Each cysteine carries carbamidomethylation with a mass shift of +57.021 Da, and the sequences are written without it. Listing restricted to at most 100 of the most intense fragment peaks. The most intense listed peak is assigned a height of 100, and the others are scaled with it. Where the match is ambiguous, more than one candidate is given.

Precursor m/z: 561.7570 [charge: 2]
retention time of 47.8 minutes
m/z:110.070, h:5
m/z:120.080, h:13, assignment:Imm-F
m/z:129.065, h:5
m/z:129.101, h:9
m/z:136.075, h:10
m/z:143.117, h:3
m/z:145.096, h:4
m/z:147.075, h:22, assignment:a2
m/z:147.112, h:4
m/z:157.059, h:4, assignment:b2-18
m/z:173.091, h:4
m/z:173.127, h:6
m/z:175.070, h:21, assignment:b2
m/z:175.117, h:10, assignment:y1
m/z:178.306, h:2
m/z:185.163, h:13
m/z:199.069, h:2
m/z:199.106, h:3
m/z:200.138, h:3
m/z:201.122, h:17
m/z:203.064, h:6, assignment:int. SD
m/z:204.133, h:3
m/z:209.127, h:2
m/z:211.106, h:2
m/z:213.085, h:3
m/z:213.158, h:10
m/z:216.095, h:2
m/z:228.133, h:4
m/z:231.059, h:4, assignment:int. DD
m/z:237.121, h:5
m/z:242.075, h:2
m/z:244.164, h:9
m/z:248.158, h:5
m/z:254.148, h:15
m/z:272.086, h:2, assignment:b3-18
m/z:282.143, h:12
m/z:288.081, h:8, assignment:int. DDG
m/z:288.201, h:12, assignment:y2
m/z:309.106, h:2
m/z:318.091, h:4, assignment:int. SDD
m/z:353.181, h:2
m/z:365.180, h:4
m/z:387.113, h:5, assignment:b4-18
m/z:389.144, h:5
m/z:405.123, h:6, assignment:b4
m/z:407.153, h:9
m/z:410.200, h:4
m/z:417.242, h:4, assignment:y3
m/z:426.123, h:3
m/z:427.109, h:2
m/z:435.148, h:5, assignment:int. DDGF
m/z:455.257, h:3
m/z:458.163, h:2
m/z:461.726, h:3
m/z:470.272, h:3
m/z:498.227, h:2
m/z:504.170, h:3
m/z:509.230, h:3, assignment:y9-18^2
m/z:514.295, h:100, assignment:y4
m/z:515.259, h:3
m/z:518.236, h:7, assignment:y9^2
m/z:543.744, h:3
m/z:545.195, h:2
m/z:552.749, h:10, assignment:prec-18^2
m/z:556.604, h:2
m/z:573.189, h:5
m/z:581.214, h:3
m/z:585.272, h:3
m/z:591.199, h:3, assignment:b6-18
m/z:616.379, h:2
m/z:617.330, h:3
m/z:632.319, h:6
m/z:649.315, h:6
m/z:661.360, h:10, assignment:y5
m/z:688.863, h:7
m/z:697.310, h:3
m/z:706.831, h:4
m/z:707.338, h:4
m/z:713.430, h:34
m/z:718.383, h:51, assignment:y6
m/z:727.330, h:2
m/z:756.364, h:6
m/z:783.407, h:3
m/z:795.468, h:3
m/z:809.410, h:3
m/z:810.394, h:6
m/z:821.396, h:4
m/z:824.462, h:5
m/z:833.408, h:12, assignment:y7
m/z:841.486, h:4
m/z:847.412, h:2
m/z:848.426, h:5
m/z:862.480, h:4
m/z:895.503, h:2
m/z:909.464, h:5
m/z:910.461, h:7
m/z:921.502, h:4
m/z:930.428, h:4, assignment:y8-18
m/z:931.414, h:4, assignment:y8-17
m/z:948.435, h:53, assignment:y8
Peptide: SSDDGFPQ(+0.98)IR
Est. probability: 99%
Other possibilities: nothing close
Mods: deamidation on Q8 | Mass error: +0.5 ppm | Explained intensity: 51% | Bond coverage: 9 of 9 | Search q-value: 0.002 | Measured neutral mass: 1121.499 Da | Order not fixed by the main ion series: none

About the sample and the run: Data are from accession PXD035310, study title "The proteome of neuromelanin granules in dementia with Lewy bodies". The sample originates from Homo sapiens. Protein cleavage by trypsin. Instrument: Orbitrap Fusion Lumos (fragmentation by HCD).